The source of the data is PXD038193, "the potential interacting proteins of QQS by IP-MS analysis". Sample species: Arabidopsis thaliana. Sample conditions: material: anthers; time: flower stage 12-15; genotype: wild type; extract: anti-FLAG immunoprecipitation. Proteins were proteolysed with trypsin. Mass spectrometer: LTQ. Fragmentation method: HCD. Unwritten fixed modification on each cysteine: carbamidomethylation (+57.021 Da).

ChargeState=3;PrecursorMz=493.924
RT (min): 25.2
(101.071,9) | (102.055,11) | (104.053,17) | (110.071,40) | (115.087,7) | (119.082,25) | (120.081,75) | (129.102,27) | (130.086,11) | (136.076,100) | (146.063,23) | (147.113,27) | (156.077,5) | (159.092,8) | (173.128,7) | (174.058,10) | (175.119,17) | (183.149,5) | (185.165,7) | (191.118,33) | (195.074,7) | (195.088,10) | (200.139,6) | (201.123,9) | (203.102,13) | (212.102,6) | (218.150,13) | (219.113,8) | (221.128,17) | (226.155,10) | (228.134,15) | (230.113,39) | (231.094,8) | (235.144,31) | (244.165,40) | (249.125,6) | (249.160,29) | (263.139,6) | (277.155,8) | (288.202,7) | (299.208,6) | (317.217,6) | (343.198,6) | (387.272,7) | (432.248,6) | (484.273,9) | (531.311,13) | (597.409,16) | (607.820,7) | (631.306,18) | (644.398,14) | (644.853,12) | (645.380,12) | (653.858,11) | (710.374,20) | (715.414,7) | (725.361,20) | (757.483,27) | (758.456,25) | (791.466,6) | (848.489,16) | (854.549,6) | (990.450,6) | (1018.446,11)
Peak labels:
175.119: y1
288.202: y2
387.272: y3
597.409: y5
299.208: y5++
854.549: y7
653.858: y11++
174.058: b1
644.853: y11-H2O++
146.063: a1
102.055: imm(E)
104.053: imm(M)
110.071: imm(H)
Candidate sequences:
1. [+42.0106]-MEEGHKEPLVLR	near certain
Modifications: acetylation on the N-terminus
Theoretical neutral mass: 1478.7551 Da
Matched intensity: 17%
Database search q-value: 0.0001
Precursor neutral mass: 1478.750 Da
Residues whose order the peaks leave open: E2-H5, K6-E7, P8-L9